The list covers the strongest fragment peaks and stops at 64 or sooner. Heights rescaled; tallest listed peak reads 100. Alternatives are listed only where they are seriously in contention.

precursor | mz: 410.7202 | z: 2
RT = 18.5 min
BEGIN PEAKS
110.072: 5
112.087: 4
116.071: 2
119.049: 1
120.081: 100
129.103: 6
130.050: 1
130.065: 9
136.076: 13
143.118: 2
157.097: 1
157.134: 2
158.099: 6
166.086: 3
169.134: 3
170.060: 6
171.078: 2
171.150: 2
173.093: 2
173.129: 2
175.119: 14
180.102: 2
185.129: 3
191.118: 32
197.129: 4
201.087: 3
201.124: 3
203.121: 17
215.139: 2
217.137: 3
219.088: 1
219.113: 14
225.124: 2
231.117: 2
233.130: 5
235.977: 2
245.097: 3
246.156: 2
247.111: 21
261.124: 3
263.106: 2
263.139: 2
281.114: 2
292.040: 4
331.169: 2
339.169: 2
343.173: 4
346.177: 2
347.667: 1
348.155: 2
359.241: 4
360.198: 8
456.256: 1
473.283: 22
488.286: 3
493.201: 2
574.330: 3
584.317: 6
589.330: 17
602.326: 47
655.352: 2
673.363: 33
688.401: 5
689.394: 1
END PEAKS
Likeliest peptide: FAELNAR, firm, 99%
Elemental formula: C36H57N11O11
Precursor error: +2.4 ppm
Matched intensity: 61%
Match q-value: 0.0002
Order taken from the database: none
Peaks accounted for: y_1 175.12 | y_2 246.16 | y_3 360.20 | y_4 473.28 | y_5 602.33 | y_6 673.36 | b_2 219.11 | b_3 348.16 | y_3-17 343.17 | y_4-17 456.26 | y_5-18 584.32 | y_6-18 655.35 | a_2 191.12 | AE-28 internal 173.09 | AE internal 201.09 | immonium R-17 112.09 | immonium F 120.08

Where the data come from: Protease for the digest: trypsin. These are HCD spectra acquired on Q Exactive.